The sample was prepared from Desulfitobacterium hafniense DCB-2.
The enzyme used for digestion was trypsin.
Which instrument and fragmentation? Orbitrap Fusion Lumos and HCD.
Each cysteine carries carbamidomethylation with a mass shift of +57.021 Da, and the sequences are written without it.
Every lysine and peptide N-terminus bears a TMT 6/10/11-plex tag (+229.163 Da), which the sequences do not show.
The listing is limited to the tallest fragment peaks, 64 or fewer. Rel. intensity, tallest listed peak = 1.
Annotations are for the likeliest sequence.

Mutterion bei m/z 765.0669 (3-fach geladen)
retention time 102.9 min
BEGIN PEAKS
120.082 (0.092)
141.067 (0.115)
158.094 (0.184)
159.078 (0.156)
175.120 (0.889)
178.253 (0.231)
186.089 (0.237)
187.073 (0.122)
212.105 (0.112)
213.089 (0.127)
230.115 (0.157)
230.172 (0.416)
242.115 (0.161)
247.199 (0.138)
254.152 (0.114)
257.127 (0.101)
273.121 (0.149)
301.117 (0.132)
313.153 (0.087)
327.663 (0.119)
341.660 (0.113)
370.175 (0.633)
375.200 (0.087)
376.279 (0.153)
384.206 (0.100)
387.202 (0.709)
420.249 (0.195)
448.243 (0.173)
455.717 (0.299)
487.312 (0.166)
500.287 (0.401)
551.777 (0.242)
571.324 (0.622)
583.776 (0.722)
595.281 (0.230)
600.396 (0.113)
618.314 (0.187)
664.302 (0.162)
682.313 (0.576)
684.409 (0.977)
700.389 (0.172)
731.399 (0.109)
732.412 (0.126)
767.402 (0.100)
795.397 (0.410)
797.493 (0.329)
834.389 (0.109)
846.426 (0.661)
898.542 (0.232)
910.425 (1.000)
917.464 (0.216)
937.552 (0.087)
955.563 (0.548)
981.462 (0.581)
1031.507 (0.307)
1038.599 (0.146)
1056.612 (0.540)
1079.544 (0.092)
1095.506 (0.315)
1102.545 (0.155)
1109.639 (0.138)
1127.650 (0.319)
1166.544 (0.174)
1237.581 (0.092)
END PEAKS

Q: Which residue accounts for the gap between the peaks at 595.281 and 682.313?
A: That is a gap of 87.032, so it matches serine (S) (residue mass 87.032).

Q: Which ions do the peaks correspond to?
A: 175.120 y1 | 387.202 y3 | 500.287 y4 | 571.324 y5 | 684.409 y6 | 797.493 y7 | 898.542 y8 | 955.563 y9 | 1056.612 y10 | 1127.650 y11 | 448.243 b1 | 595.281 b2 | 682.313 b3 | 795.397 b4 | 910.425 b5 | 981.462 b6 | 1095.506 b7 | 1166.544 b8 | 1237.581 b9 | 158.094 y1-NH3 | 273.121 y2-NH3 | 370.175 y3-NH3 | 937.552 y9-H2O | 1038.599 y10-H2O | 1109.639 y11-H2O | 618.314 b3-CH4SO | 664.302 b3-H2O | 731.399 b4-CH4SO | 846.426 b5-CH4SO | 917.464 b6-CH4SO | 1031.507 b7-CH4SO | 1102.545 b8-CH4SO | 420.249 a1 | 767.402 a4 | 141.067 internal TG-H2O | 159.078 internal TG | 186.089 internal AN | 187.073 internal DA | 212.105 internal ATG-H2O | 213.089 internal PD | 230.115 internal ATG | 257.127 internal ANA | 301.117 internal DAN | 230.172 whole tag

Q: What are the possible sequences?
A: {"W[Dioxidation]M[Oxidation]SLDANAATGTIIALPDR": "probable"}

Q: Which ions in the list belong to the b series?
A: b1, b2, b3, b4, b5, b6, b7, b8 and b9.